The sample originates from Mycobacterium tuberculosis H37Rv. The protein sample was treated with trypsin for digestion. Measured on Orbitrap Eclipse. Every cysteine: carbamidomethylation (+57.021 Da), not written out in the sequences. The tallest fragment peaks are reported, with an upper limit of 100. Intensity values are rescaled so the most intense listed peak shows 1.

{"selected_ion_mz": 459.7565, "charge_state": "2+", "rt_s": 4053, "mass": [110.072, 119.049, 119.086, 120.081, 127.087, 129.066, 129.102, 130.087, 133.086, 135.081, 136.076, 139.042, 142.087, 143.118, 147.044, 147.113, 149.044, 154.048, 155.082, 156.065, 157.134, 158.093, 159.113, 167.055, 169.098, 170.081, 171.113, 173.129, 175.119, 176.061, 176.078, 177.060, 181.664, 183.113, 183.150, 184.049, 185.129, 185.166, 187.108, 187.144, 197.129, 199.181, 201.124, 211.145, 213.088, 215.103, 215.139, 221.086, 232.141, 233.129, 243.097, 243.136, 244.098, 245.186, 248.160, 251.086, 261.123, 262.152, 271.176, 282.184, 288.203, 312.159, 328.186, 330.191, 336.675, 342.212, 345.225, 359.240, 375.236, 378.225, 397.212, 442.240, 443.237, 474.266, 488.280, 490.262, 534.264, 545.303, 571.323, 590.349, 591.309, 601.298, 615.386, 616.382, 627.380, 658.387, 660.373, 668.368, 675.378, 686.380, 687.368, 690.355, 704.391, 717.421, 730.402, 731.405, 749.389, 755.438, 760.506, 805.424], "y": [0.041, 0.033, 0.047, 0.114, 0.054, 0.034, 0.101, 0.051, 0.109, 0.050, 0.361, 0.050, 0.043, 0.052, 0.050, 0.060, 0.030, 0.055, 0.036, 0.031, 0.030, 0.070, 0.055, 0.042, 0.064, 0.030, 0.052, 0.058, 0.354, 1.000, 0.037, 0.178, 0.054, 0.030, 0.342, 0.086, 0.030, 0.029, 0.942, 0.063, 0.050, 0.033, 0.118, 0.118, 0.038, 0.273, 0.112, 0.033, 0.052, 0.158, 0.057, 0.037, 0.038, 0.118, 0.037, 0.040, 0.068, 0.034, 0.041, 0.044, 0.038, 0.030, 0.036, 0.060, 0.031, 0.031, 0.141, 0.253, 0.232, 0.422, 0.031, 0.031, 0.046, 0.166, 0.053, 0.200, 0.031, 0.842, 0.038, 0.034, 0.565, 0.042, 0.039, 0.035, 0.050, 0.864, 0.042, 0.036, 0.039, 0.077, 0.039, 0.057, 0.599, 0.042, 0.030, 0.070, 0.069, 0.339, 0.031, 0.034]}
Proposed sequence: YPLADALR
Est. probability: 0.99
Runners-up: none found
Modifications: none; Precursor error: +1.5 ppm; Intensity explained: 33%; Cleavages seen: 7 of 7; From protein: Probable quinone reductase Qor (NADPH:quinone reductase) (Zeta-crystallin homolog protein) (qor, O53146); Residues: 303-310; Protein's organism: Mycobacterium tuberculosis
Peak identities: 136.076 -> imm(Y) | 158.093 -> y(1)-NH3 | 175.119 -> y(1) | 233.129 -> a(2) | 261.123 -> b(2) | 271.176 -> y(2)-NH3 | 282.184 -> internal PLA | 288.203 -> y(2) | 342.212 -> y(3)-NH3 | 359.240 -> y(3) | 378.225 -> y(7) 2+ | 474.266 -> y(4) | 545.303 -> y(5) | 658.387 -> y(6) | 755.438 -> y(7)
Another precursor seems to contribute: DVLTDLSR, 2+, precursor 459.75. Ions: 215.103 -> b(2) | 262.152 -> y(2) | 328.186 -> b(3) | 375.236 -> y(3) | 490.262 -> y(4) | 591.309 -> y(5) | 704.391 -> y(6)